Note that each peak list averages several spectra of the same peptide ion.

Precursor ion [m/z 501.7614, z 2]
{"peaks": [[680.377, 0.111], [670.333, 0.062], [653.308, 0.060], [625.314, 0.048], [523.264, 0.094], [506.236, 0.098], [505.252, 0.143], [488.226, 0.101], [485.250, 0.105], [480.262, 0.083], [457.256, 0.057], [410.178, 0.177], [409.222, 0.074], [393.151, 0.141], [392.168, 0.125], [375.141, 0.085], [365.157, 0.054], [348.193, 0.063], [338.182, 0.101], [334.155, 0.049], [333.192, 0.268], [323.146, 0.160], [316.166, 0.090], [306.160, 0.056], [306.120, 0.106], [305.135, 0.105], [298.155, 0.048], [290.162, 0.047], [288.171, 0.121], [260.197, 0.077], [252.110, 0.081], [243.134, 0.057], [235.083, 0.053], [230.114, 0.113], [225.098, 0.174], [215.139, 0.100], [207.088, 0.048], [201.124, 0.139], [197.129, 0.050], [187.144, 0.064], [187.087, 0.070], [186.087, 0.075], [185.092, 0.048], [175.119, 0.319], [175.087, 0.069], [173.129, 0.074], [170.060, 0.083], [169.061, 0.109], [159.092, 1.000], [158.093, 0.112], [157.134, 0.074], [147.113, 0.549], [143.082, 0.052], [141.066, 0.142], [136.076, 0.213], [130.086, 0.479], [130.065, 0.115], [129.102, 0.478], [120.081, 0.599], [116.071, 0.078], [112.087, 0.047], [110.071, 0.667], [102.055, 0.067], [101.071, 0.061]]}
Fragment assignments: 147.113 = y1 +K; 333.192 = y2 +W; 480.262 = y3 +F; 680.377 = y5 +SL; 409.222 = y6^2 +H; 186.087 = b2 +AN; 323.146 = b3 +H; 410.178 = b4 +S; 523.264 = b5 +L; 670.333 = b6 +F; 129.102 = y1-18; 130.086 = y1-17; 316.166 = y2-17; 169.061 = b2-17; 305.135 = b3-18; 306.120 = b3-17; 392.168 = b4-18; 393.151 = b4-17; 505.252 = b5-18; 506.236 = b5-17; 653.308 = b6-17; 158.093 = a2; 173.129 = int. SL-28; 201.124 = int. SL; 207.088 = int. HS-18; 225.098 = int. HS; 252.110 = int. NH; 306.160 = int. FW-28; 334.155 = int. FW; 338.182 = int. HSL; 348.193 = int. SLF; 485.250 = int. HSLF; 110.071 = imm H; 120.081 = imm F; 159.092 = imm W
Match: ANHSLFWK (99%)
Mods: none
Cleavages seen: 6 of 7
Stretches of unproven order: A1-N2

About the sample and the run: The sample analysed here came from Escherichia coli. Fragmentation: HCD.